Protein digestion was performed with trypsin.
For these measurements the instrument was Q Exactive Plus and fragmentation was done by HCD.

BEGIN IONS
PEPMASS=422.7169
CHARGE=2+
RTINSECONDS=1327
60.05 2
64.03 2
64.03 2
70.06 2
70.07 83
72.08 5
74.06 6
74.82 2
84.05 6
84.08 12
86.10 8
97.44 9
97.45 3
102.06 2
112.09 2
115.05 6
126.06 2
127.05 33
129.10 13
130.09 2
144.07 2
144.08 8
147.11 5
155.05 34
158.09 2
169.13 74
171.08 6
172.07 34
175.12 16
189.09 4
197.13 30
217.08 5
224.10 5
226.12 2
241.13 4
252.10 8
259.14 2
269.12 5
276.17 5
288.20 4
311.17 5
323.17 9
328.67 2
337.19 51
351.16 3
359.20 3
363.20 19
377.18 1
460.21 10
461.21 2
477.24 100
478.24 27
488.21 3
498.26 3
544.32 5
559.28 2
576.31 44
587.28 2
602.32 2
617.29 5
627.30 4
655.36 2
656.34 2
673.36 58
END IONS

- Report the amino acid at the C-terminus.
  Arginine, i.e. R.

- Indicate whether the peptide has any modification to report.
  Nope.

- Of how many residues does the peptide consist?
  8 residues.

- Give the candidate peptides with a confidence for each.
  GNPVNSTR
Probability: 0.99
Lower-ranked matches: none

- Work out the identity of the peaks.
  S immonium 60.05 | P immonium 70.07 | V immonium 72.08 | T immonium 74.06 | R-NH3 immonium 112.09 | a2+ 144.08 | b2-NH3+ 155.05 | y1-NH3+ 158.09 | PV-CO internal 169.13 | ST-H2O internal 171.08 | b2+ 172.07 | y1+ 175.12 | ST internal 189.09 | PV internal 197.13 | a3+ 241.13 | b3-NH3+ 252.10 | y2-NH3+ 259.14 | b3+ 269.12 | y2+ 276.17 | NPV internal 311.17 | y6-NH3++ 328.67 | y6++ 337.19 | b4-NH3+ 351.16 | y3+ 363.20 | y4-NH3+ 460.21 | y4+ 477.24 | y5-NH3+ 559.28 | y5+ 576.31 | y6-H2O+ 655.36 | y6-NH3+ 656.34 | y6+ 673.36

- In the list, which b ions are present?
  b2 and b3.

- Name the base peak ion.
  m/z 477.24 is y4+: the last 4 residues (NSTR), charge 1+.

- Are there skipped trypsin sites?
  No.

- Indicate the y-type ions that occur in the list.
  y1, y2, y3, y4, y5 and y6.